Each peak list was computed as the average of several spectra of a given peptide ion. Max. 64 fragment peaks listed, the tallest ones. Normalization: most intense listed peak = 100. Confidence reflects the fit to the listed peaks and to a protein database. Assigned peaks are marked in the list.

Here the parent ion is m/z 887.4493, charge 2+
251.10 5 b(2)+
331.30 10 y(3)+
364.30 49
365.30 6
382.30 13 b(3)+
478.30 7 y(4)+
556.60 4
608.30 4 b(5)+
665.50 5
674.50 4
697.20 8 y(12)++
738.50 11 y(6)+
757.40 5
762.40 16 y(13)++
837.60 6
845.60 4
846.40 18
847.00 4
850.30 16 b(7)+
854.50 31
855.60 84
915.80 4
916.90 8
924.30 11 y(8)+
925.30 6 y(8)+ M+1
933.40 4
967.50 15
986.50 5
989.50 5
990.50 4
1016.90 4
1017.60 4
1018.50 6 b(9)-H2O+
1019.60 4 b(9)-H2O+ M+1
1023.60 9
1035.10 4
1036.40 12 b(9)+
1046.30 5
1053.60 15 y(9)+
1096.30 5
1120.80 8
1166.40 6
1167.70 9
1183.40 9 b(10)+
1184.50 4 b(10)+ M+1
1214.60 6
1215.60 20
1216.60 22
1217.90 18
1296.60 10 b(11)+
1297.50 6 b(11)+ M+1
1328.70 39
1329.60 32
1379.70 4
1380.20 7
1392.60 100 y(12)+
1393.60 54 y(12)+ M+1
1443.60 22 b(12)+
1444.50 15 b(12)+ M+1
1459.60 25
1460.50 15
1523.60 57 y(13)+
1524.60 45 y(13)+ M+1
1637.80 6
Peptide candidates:
1. HLMPELESVFLM[Oxidation]PSK	confident, 99%
Chemical formula: C80H128N18O23S2; Share of listed intensity explained: 48%; Source protein: Phosphopantetheine adenylyltransferase (coaD, P0A6I6); Location: 108-122; Protein's organism: Escherichia coli; Order not shown by the fragments: H1-L2, P4-E5, S8-V9, P13-K15

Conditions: Sample species: Escherichia coli. Frag. method: CID. Fragment m/z values are accurate only to about 0.5.